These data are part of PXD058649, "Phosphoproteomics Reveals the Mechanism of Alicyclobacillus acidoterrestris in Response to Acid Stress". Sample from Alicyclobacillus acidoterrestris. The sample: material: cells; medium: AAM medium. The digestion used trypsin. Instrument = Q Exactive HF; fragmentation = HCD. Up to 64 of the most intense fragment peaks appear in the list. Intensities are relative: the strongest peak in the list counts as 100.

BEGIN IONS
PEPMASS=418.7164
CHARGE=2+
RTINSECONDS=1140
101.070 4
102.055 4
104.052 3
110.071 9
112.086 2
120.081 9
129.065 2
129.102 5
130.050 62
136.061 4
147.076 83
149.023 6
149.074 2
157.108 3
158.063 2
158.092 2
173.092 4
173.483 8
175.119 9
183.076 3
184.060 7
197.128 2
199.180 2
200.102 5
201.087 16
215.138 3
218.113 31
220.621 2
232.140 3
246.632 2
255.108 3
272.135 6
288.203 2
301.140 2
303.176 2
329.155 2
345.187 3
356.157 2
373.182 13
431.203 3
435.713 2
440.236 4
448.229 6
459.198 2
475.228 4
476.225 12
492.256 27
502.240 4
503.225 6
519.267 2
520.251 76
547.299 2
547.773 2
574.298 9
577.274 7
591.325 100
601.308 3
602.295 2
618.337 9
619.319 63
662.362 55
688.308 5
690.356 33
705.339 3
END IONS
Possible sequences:
1. RDTFVAQ (0.98)
Chemical formula: C36H57N11O12
Calculated monoisotopic mass: 835.4188 Da
Taxon: Alicyclobacillus acidoterrestris
Precursor neutral mass: 835.418 Da
Residues the ladder does not order: R1-D2
Assignments: 147.076 y1, 218.113 y2, 272.135 b2, 373.182 b3, 520.251 b4, 619.319 b5, 690.356 b6, 129.065 y1-H2O, 130.050 y1-NH3, 200.102 y2-H2O, 201.087 y2-NH3, 255.108 b2-NH3, 356.157 b3-NH3, 502.240 b4-H2O, 503.225 b4-NH3, 601.308 b5-H2O, 602.295 b5-NH3, 345.187 a3, 492.256 a4, 591.325 a5, 662.362 a6, 101.070 immonium Q, 112.086 immonium R-NH3, 120.081 immonium F